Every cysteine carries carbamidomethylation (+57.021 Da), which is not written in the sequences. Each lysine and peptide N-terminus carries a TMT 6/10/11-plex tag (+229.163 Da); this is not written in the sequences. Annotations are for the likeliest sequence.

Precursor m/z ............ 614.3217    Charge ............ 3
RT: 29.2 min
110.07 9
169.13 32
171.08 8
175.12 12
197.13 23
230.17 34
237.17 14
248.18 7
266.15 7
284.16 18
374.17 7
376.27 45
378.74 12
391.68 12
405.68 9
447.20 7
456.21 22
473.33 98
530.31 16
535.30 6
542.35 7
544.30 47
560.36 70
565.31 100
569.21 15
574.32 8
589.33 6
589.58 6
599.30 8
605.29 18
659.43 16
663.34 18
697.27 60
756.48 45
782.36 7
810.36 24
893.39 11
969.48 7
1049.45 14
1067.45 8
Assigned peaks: internal-PV-CO = 169.13 | internal-PV = 197.13 | cleaved tag = 230.17 | y(2)²⁺ = 237.17 | internal-SPV-H2O = 266.15 | internal-SPV = 284.16 | y(1) = 376.27 | y(5)²⁺ = 378.74 | y(2) = 473.33 | y(3)-H2O = 542.35 | y(3) = 560.36 | b(3) = 569.21 | b(4)-H3PO4 = 599.30 | y(4) = 659.43 | b(4) = 697.27 | y(5) = 756.48 | a(5) = 782.36 | b(5) = 810.36 | b(6)-H2O = 893.39 | b(8)-H2O = 1067.45
Rank 1: S[Phospho]GDQITSSPVSPK - 0.99
Elemental formula: C70[13C]8H132N17[15N]2O29P | Precursor error: +2.6 ppm | Explained intensity: 62% | Backbone bonds with an ion: 8 of 12 | Protein: Inositol hexakisphosphate and diphosphoinositol-pentakisphosphate kinase (ppip5k2, A0A8M3BCT9) | Location: 1023-1035 | Observed mass: 1839.943 Da

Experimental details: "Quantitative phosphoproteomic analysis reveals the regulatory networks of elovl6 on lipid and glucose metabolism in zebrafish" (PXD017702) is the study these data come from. Sample organism: Danio rerio. Experimental condition: material: liver; extract: IMAC phosphopeptide enrichment; tmt mix: wild type and elovl6 knockout livers. The proteins were cleaved with trypsin. Instrument: Q Exactive Plus (fragmentation by HCD).